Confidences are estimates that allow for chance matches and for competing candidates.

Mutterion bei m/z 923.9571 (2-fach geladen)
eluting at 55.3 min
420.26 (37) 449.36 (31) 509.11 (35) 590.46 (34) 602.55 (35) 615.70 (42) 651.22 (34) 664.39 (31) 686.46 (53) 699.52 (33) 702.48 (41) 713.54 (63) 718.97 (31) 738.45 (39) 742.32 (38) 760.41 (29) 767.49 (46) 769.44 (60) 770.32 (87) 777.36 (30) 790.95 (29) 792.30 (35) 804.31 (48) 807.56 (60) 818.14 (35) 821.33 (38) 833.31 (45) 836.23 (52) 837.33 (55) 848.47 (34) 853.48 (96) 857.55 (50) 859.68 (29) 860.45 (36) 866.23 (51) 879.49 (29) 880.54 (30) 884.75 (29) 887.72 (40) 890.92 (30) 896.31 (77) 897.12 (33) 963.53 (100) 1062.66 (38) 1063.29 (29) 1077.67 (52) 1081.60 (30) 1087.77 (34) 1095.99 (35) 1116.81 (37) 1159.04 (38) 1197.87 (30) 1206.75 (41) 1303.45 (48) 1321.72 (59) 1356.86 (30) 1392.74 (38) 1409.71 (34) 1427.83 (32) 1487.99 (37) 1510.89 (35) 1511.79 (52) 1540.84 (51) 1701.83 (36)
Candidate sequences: {"VIELADGSVDEEGILC[Carbamidomethyl]K": "very strong"}
Chemical formula: C78H131N19O30S | Theoretical neutral mass: 1845.9030 Da | Error: -1.8 ppm | Intensity explained: 20% | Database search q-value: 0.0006 | Protein's organism: Trypanosoma cruzi | Precursor neutral mass: 1845.900 Da | Residues the ladder does not order: V1-I2, E3-L4, G7-S8, G13-I14, C16-K17
Peaks accounted for: 420.26 is y3 | 590.46 is y5 | 818.14 is y15++ | 848.47 is y7 | 884.75 is b9 | 963.53 is y8 | 1062.66 is y9 | 1206.75 is y11 | 1321.72 is y12 | 1392.74 is y13 | 1427.83 is b14 | 1540.84 is b15

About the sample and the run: Sample from Trypanosoma cruzi Dm28c. Sample conditions: strain: Dm28c; treatment: pull-down bait TceIF4AIII. Enzyme used for proteolysis: trypsin. The experiment used LTQ Orbitrap XL ETD as its mass spectrometer. Fragment masses are of low resolution, good to about 0.5 m/z.